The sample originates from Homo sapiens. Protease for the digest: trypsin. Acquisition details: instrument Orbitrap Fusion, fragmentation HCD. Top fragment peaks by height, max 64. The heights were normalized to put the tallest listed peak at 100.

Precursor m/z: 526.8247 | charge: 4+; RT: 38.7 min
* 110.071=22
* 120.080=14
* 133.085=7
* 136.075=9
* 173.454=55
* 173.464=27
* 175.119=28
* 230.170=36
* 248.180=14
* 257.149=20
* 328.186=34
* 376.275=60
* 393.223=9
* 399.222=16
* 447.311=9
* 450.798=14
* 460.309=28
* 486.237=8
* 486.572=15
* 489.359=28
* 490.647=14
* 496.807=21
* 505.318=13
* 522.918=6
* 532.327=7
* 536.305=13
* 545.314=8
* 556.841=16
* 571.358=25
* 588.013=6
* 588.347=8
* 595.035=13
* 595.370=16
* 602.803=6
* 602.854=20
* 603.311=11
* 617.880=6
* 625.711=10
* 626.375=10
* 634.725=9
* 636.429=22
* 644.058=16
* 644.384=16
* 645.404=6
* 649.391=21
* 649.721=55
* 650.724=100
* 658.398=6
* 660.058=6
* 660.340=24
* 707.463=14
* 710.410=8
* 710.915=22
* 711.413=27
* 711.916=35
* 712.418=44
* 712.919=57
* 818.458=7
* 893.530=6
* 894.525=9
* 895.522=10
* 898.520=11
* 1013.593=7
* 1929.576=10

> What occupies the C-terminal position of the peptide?
That is arginine (R).

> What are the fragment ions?
175.119 y1
393.223 y3
496.807 y6++
588.013 y11+++
450.798 b4++
556.841 b6++
490.647 b7+++
571.358 b9+++
595.035 b10+++
644.058 b11+++
545.314 y7-H2O++
120.080 imm. F
230.170 tag ion
588.347 y11+++ isotope
595.370 b10+++ isotope

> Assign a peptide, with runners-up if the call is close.
(tmt)-IK(tmt)AEPDK(tmt)IEAFR [fairly confident, 95%]

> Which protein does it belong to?
Phosphoglycerate kinase 2 (PGK2, P07205), residues 140 to 151.